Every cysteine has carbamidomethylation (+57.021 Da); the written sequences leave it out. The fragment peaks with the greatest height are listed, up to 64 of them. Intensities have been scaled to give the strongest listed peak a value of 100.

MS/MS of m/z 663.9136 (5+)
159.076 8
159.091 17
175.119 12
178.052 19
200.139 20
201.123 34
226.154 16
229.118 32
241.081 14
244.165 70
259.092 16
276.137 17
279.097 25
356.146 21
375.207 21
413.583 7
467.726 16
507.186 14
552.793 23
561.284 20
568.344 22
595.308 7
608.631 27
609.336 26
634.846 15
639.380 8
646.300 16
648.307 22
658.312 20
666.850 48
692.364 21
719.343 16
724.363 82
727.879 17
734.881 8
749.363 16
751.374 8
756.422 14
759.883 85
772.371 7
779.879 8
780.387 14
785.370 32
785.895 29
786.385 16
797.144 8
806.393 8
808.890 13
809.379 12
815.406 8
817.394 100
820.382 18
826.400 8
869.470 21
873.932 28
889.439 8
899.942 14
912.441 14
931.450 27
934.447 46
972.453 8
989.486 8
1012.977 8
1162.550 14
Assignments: 244.165 -> y2, 552.793 -> y9(2+), 609.336 -> y10(2+), 666.850 -> y11(2+), 724.363 -> y12(2+), 759.883 -> y13(2+), 817.394 -> y14(2+), 873.932 -> y15(2+), 931.450 -> y16(2+), 1012.977 -> y17(2+), 276.137 -> b2, 375.207 -> b3, 561.284 -> b4, 749.363 -> b6, 806.393 -> b7, 934.447 -> b8, 467.726 -> b8(2+), 1162.550 -> b10, 646.300 -> b11(2+), 226.154 -> y2-H2O, 634.846 -> y11-CH4SO(2+), 692.364 -> y12-CH4SO(2+), 727.879 -> y13-CH4SO(2+), 751.374 -> y13-NH3(2+), 808.890 -> y14-NH3(2+), 201.123 -> internal-VE-CO, 229.118 -> internal-VE, 241.081 -> internal-EE-H2O, 259.092 -> internal-EE, 279.097 -> internal-YD, 159.091 -> imm. W
Proposed sequence: M[Oxidation]KVWTSGQVEEYDLDADDINSRVEM[Oxidation]KPK
How sure: near certain
Explained intensity: 65%; Species: Mus musculus; Order taken from the database: M1-K2, T5-S6, V9-E10, N20-K26, P27-K28

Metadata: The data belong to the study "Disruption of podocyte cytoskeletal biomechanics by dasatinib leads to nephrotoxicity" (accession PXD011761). Sample from Mus musculus. Sample details: strain: conditionally immortalized mouse podocyte line; material: differentiated podocytes (cultured cells); treatment: dasatinib; dose: 2 µM; time: 1 h treatment; extract: phosphotyrosine immunoprecipitation, in-gel trypsin digest. Proteolytic enzyme: trypsin. Tandem mass spectra were obtained on Q Exactive.